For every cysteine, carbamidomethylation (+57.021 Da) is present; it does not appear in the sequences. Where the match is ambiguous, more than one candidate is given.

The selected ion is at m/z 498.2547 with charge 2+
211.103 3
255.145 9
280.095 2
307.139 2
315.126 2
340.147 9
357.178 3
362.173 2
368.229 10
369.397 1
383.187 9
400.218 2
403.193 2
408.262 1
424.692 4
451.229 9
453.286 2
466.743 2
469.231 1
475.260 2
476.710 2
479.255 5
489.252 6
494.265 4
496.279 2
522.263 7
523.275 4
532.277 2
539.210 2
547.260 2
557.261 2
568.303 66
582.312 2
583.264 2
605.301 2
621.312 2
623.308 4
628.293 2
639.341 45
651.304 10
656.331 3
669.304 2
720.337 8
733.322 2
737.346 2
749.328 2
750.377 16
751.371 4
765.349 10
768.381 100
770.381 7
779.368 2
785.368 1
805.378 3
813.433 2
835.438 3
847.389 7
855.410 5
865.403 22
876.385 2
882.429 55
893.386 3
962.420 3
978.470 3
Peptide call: LNEAAELHV (almost certain)
PTMs: none | Calculated mass: 994.5084 Da | Error: -13.6 ppm | Intensity explained: 70% | Cleavages seen: 6 of 8 | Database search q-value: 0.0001 | Protein: Adenylosuccinate lyase (PDIGIT_LOCUS11419, A0A9W4UNV8) | Location: 476-484 | Taxon: Periconia digitata | Observed mass: 994.495 Da | Residues whose order the peaks leave open: A5-E6, H8-V9
Interpreted peaks: y7 at 768.381 | y5 at 568.303 | y8 at 882.429 | y6 at 639.341 | y8-NH3 at 865.403 | y7-H2O at 750.377 | y3 at 368.229 | b3-NH3 at 340.147 | y2 at 255.145 | internal-AELH at 451.229 | precursor-H2O 2+ at 489.252 | y4-H2O at 479.255 | b3 at 357.178 | b6 at 628.293

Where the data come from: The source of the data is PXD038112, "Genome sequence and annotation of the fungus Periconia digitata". Sample: Periconia digitata. Recorded for this sample: strain: Y3 (CNCM I-4278); material: mycelium. Enzyme used for proteolysis: trypsin. Data acquired on timsTOF Pro.